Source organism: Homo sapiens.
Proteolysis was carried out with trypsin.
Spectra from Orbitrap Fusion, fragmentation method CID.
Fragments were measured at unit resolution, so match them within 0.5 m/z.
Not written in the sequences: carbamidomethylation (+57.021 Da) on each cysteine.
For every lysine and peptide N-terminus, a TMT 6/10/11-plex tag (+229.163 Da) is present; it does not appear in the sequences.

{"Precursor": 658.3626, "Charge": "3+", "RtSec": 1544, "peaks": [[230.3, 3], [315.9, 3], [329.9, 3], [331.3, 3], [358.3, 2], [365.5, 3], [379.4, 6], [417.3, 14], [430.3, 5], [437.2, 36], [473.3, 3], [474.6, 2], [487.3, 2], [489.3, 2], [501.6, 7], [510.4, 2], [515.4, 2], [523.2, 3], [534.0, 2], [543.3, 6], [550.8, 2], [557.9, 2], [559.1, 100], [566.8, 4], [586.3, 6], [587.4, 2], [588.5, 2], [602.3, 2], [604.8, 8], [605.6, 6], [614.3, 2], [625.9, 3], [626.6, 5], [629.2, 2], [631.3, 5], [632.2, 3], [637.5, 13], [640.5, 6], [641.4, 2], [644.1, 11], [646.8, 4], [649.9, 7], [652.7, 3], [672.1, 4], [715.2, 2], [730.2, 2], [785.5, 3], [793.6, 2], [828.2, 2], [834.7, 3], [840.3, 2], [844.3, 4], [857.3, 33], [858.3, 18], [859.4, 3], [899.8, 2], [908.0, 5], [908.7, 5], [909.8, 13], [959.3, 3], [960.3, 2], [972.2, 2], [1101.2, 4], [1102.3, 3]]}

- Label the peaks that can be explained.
  b2²⁺ at 329.9, b3²⁺ at 379.4, b4²⁺ at 437.2, b6²⁺ at 559.1, y5 at 631.3, b2-H2O at 640.5, b2-H2O isotope at 641.4, b8²⁺ at 672.1, y7 at 857.3, y7 isotope at 858.3

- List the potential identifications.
  KAVDEDPENQTLR 99%

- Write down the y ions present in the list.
  y5 and y7.